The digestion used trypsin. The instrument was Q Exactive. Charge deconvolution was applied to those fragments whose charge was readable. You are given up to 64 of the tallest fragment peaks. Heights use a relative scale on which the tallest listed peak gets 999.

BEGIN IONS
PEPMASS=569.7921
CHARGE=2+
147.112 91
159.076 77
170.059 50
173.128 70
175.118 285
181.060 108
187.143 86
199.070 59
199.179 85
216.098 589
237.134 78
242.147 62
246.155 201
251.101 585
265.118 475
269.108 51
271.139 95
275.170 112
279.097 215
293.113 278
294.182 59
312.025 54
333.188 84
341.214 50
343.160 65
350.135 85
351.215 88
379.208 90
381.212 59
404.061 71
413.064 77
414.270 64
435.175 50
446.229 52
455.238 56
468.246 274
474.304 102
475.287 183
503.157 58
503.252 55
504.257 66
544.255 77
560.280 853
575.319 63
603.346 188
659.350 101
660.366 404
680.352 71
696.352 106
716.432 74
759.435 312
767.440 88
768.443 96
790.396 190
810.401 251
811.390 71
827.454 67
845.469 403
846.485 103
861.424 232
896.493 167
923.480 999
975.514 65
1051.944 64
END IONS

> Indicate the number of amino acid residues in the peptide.
10 amino acid residues.

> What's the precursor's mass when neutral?
1137.570 Da. Working: subtract the proton mass 1.00728 from the m/z, then multiply by 2.

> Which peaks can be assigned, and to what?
{"y1": 147.112, "b2-NH3": 199.070, "b2": 216.098, "y2": 294.182, "internal LND": 343.160, "y3": 381.212, "y4": 468.246, "y6": 696.352, "y7": 810.401, "y8": 923.480}

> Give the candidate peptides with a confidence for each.
SQLNDISSFK (almost certain)

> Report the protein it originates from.
DCN1-like protein 5 (DCUN1D5, Q9BTE7), residues 130 to 139.

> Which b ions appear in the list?
b2.

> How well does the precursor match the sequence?
Theoretical m/z = 569.7906, thus error = +2.7 ppm.